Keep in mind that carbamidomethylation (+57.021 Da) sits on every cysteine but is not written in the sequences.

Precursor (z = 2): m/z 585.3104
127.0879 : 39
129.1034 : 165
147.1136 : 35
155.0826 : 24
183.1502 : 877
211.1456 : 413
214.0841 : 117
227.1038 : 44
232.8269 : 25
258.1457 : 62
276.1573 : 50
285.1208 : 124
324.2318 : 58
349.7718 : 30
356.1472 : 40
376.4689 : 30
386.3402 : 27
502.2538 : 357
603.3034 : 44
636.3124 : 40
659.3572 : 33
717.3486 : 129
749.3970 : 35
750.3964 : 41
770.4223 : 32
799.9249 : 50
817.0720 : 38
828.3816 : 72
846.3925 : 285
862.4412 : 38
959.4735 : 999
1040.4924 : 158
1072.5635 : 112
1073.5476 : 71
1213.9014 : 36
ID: PIIENTPEEK, probability 99%
Mods: none; Molecular formula: C51H84N12O19; Calculated monoisotopic mass: 1168.5976 Da; Precursor mass error: +7.4 ppm; Bond coverage: 8 of 9; Taxon: Homo sapiens; Observed mass: 1168.606 Da
Matched peaks:
959.4735  y8
183.1502  a2
211.1456  b2
502.2538  y4
846.3925  y7
129.1034  y1-H2O
717.3486  y6
1072.5635  y9
828.3816  y7-H2O
258.1457  y2-H2O
324.2318  b3
276.1573  y2
603.3034  y5
227.1038  internal-PE
356.1472  internal-PEE
147.1136  y1

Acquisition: The sample analysed here came from Homo sapiens. Precursor fragmentation: HCD.